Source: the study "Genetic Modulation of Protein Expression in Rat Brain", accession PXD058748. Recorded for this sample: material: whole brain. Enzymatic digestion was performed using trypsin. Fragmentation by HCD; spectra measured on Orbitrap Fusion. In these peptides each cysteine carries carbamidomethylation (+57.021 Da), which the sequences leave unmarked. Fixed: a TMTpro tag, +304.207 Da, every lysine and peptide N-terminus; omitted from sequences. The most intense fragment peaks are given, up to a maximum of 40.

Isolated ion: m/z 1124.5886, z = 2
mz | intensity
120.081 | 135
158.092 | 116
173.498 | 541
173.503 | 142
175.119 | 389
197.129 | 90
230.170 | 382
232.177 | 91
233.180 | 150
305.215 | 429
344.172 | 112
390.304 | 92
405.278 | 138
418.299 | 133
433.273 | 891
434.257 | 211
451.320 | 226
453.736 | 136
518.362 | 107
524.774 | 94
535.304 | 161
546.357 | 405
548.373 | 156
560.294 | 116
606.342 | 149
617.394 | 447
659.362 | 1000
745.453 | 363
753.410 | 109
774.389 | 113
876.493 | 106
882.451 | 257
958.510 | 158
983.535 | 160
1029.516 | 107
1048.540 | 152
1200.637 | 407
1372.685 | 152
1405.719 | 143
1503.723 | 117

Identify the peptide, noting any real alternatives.
#1 QLAQMGDLEAIDVAQWR - 99%

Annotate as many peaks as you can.
175.119 -> y(1)+, 560.294 -> y(4)+, 659.362 -> y(5)+, 774.389 -> y(6)+, 958.510 -> y(8)+, 1200.637 -> y(10)+, 1372.685 -> y(12)+, 1503.723 -> y(13)+, 433.273 -> b(1)+, 546.357 -> b(2)+, 617.394 -> b(3)+, 745.453 -> b(4)+, 876.493 -> b(5)+, 1048.540 -> b(7)+, 158.092 -> y(1)-NH3+, 344.172 -> y(2)-NH3+, 405.278 -> a(1)+, 518.362 -> a(2)+, 305.215 -> cleaved tag

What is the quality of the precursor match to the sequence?
The calculated m/z equals 1124.5894; accordingly, the error equals -0.7 ppm.

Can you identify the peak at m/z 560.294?
For m/z 560.294, the assignment is y(4)+: the last 4 residues (AQWR), charge 1+.